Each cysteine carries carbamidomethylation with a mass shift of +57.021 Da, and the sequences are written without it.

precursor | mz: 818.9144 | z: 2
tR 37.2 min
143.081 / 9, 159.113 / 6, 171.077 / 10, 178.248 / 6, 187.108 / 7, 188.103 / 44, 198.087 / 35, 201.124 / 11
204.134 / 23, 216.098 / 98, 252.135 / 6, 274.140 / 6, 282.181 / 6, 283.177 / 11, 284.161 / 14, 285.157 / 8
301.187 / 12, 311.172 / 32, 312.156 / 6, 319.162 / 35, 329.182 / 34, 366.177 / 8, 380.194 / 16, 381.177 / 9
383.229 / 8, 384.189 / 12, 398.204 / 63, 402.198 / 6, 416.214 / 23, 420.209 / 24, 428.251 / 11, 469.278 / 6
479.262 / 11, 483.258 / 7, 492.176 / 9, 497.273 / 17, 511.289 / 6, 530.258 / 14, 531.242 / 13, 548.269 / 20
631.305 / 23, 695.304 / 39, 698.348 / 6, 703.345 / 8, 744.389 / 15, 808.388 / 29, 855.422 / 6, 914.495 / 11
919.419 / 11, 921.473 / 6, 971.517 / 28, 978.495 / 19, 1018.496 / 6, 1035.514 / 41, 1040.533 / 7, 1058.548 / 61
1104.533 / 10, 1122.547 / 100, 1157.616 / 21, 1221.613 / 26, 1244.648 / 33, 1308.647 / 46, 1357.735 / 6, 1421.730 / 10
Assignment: NTLSVSGGLLM(ox)QTN(deam)GK
Chance of being right: 99%
Alternative assignments: none found
Elemental formula: C67H117N19O26S
Monoisotopic mass: 1635.8138 Da
Error: +0.3 ppm
Matched intensity: 84%
Observed mass: 1635.814 Da
Fragment assignments: 187.11 = y2-NH3; 188.10 = a2; 198.09 = b2-H2O; 201.12 = internal LS; 204.13 = y2; 216.10 = b2; 274.14 = internal SVS; 301.19 = a3; 311.17 = b3-H2O; 312.16 = b3-NH3; 319.16 = y3; 329.18 = b3; 398.20 = b4-H2O; 402.20 = y4-H2O; 416.21 = b4; 420.21 = y4; 492.18 = internal M(ox)QTN(deam); 497.27 = b5-H2O; 530.26 = y5-H2O; 531.24 = y5-NH3; 548.27 = y5; 631.31 = y6-CH4SO; 695.30 = y6; 698.35 = b8-H2O; 744.39 = y7-CH4SO; 808.39 = y7; 914.50 = y9-CH4SO; 921.47 = y8; 971.52 = y10-CH4SO; 978.50 = y9; 1018.50 = y10-NH3; 1035.51 = y10; 1058.55 = y11-CH4SO; 1104.53 = y11-H2O; 1122.55 = y11; 1157.62 = y12-CH4SO; 1221.61 = y12; 1244.65 = y13-CH4SO; 1308.65 = y13; 1357.74 = y14-CH4SO; 1421.73 = y14

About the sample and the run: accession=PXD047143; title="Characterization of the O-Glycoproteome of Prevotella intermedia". Taxon: Prevotella intermedia ATCC 25611 = DSM 20706. Sample conditions: strain: ATCC 25611. The proteins had been digested by trypsin. Analysis was carried out on Orbitrap Fusion Lumos.